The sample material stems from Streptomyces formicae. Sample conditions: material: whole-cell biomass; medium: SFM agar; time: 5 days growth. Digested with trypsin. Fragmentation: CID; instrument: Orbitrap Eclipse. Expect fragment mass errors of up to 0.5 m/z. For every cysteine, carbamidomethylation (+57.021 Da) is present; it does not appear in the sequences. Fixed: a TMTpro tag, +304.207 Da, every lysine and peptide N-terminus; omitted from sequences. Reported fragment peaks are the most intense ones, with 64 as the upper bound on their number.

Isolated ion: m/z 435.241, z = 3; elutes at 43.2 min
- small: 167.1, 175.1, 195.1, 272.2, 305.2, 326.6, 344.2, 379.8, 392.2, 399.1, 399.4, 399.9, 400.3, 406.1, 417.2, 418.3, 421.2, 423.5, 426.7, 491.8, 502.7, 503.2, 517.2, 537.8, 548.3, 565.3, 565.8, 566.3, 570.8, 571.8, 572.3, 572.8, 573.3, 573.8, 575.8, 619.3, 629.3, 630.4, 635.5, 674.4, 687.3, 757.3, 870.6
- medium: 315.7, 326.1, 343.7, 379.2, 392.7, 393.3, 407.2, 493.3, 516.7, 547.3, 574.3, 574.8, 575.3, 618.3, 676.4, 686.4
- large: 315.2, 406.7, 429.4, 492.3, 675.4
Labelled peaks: y1 = 175.1; y2 = 272.2; y5++ = 315.2; y6++ = 343.7; y7++ = 379.2; b5++ = 406.7; y3-H2O = 417.2; prec-H2O+++ = 429.4; y4 = 492.3; y4 isotope = 493.3; b7++ = 516.7; b2 = 547.3; b2 isotope = 548.3; b8++ = 565.3; b3 = 618.3; b3 isotope = 619.3; y5 = 629.3; y5 isotope = 630.4; b4 = 675.4; b4 isotope = 676.4; y6 = 686.4; y6 isotope = 687.3; y7 = 757.3
Rank 1: ELAGHGYPR - high
Formula: C52[13C]7H91N15[15N]2O16 | Monoisotopic mass: 1302.7005 Da | Explained intensity: 66% | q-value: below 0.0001 | Protein: 5-methyltetrahydropteroyltriglutamate--homocysteine methyltransferase (metE, A0A291QLD3) | Protein positions: 691-699 | Species: Streptomyces formicae | Observed mass: 1302.701 Da